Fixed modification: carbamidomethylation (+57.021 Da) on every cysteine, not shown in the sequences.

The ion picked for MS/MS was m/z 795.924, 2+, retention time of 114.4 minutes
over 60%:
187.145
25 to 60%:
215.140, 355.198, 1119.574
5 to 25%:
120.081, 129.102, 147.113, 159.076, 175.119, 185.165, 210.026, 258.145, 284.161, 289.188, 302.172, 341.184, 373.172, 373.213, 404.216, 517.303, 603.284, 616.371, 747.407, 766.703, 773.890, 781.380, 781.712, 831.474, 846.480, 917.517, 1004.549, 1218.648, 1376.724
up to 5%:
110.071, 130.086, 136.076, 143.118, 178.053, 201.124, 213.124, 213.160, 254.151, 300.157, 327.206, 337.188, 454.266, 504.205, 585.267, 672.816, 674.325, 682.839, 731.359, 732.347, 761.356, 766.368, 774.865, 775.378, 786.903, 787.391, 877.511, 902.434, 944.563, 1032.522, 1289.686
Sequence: TLSAVDSAVMVIDAAK
Confidence: 0.99
Other contenders: -
PTMs: none
Monoisotopic mass: 1589.8335 Da
Intensity explained: 72%
Order taken from the database: T1-L2
Explained peaks: 129.102 y1-H2O | 130.086 y1-NH3 | 147.113 y1 | 159.076 internal SA | 185.165 internal VI-CO | 187.145 a2 | 201.124 y2-NH3 | 213.160 internal VI | 215.140 b2 | 258.145 internal SAV | 284.161 b3-H2O | 289.188 y3 | 300.157 internal IDA | 302.172 b3 | 355.198 b4-H2O | 373.172 internal SAVD | 373.213 b4 | 404.216 y4 | 454.266 b5-H2O | 517.303 y5 | 616.371 y6 | 747.407 y7 | 846.480 y8 | 917.517 y9 | 1004.549 y10 | 1119.574 y11 | 1218.648 y12 | 1289.686 y13 | 1376.724 y14

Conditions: Cleavage enzyme: trypsin. Analysis was carried out on Q Exactive.